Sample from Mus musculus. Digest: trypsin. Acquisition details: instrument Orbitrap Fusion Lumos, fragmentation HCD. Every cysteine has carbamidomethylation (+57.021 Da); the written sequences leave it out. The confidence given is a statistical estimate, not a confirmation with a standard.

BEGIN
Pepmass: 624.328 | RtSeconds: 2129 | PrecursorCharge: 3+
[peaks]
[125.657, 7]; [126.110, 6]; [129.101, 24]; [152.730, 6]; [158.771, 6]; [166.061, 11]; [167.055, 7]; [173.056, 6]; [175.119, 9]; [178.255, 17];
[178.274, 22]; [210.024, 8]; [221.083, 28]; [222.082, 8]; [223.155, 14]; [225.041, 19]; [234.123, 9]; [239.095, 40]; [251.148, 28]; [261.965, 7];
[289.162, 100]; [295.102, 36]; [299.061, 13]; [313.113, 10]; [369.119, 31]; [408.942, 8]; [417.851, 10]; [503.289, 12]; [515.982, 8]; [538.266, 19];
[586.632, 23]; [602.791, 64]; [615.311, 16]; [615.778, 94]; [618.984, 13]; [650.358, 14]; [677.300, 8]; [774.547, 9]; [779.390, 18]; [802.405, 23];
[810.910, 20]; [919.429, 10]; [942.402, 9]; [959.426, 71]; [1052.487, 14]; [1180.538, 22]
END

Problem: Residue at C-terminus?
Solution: It is arginine (R).

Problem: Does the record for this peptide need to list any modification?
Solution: No.

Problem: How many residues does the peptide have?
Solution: Its length is 17 residues.

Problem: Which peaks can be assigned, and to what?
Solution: 175.119 y1, 289.162 y2, 503.289 y4, 650.358 y5, 779.390 y6, 1052.487 y9, 1180.538 y11, 810.910 y15^2, 586.632 y16^3, 251.148 b2, 802.405 y15-17^2, 538.266 b11-17^2, 602.791 b12-17^2, 223.155 a2

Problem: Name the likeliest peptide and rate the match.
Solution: LHQALKGAGTDEFTLNR
How sure: very high, 99%